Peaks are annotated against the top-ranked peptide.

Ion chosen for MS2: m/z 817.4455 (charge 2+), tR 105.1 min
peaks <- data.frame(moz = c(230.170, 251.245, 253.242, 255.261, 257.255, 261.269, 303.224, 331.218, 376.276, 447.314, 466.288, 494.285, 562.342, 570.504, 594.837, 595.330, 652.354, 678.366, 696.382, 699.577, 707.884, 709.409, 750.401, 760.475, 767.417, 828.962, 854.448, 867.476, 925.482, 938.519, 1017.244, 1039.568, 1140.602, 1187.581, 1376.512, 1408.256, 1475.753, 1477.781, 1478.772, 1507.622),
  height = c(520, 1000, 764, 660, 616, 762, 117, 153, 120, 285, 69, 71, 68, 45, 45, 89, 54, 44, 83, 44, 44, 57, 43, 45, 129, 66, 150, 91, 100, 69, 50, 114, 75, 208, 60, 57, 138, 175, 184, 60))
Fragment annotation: 376.276 -> y1 +K[TMT6plex]; 447.314 -> y2 +A; 562.342 -> y3 +D; 709.409 -> y4 +F; 867.476 -> y6 +SA; 938.519 -> y7 +A; 1039.568 -> y8 +T; 1140.602 -> y9 +T; 331.218 -> b1 +[TMT6plex]-T; 494.285 -> b2 +Y; 595.330 -> b3 +T; 696.382 -> b4 +T; 767.417 -> b5 +A; 854.448 -> b6 +S; 925.482 -> b7 +A; 1187.581 -> b9 +FD; 678.366 -> b4-H2O; 303.224 -> a1; 466.288 -> a2; 230.170 -> cleaved tag
Assignment: [TMT6plex]-TYTTASAFDAK[TMT6plex] (confident)
Modifications: a TMT 6/10/11-plex tag on the N-terminus and a TMT 6/10/11-plex tag on K11 | Molecular formula: C68[13C]8H118N14[15N]2O23 | Theoretical neutral mass: 1632.8765 Da | Error: -0.0 ppm | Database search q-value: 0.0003 | Protein match: EF-hand domain-containing protein 1 (MGAL_10B034900, A0A8B6DR40) | Location: 1374-1384 | Taxon: Mytilus galloprovincialis

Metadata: Sampled organism(s): Mytilus galloprovincialis. Recorded for this sample: run type: fraction series; material: gills; mixed conditions: control, solvent control (acetone) and TDCPP 10 µg/L at 7 and 28 days; extract: high pH reversed-phase peptide fraction; fraction: fraction 5. Enzyme used for proteolysis: trypsin. The measurements were made on LTQ Orbitrap Elite.